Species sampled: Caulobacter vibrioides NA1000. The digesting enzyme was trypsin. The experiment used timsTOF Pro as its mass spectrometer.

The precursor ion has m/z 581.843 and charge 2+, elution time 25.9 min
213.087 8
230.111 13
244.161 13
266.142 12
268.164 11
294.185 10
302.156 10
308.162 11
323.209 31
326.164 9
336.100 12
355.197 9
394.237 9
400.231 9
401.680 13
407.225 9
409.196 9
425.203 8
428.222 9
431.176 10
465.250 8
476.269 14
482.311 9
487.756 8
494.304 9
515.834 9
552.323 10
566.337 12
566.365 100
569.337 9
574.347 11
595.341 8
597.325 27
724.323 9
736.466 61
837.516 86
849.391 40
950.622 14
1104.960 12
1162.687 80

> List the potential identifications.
{"DPITGLPPKPK": "99%"}

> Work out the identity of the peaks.
213.087 -> b2, 244.161 -> y2, 268.164 -> internal GLP, 308.162 -> b3-H2O, 323.209 -> internal PPK, 566.365 -> y5, 597.325 -> b6, 736.466 -> y7, 837.516 -> y8, 1162.687 -> precursor

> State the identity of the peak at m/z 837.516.
The peak at m/z 837.516 is assigned to y8, which represents the last 8 residues (TGLPPKPK), charge 1+.

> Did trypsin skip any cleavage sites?
No missed cleavages.

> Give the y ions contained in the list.
y2, y5, y7 and y8.